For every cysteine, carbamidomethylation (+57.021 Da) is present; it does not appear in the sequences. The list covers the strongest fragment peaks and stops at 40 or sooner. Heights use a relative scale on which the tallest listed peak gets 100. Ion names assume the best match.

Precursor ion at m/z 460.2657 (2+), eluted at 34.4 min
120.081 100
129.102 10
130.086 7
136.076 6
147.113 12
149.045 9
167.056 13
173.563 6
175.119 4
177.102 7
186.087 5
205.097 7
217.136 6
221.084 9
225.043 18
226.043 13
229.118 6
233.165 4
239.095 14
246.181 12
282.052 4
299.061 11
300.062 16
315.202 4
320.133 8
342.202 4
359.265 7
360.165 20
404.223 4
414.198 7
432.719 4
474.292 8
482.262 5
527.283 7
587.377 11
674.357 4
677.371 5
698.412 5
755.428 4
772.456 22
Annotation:
147.113	y1
246.181	y2
359.265	y3
474.292	y4
587.377	y5
772.456	y7
205.097	b2
674.357	b6
129.102	y1-H2O
130.086	y1-NH3
698.412	y6-NH3
755.428	y7-NH3
177.102	a2
186.087	int GQ
229.118	int ID
342.202	int IDL
414.198	int GQID
120.081	immonium F
Putative peptide: FGQIDLVK
Confidence: near certain
Modified residues: none
Molecular formula: C43H70N10O12
Calculated monoisotopic mass: 918.5175 Da
Error: -0.7 ppm
Share of listed intensity explained: 55%
Cleavages seen: 7 of 7
Precursor neutral mass: 918.517 Da

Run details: The peptides result from digestion with trypsin. Instrument | Orbitrap Fusion.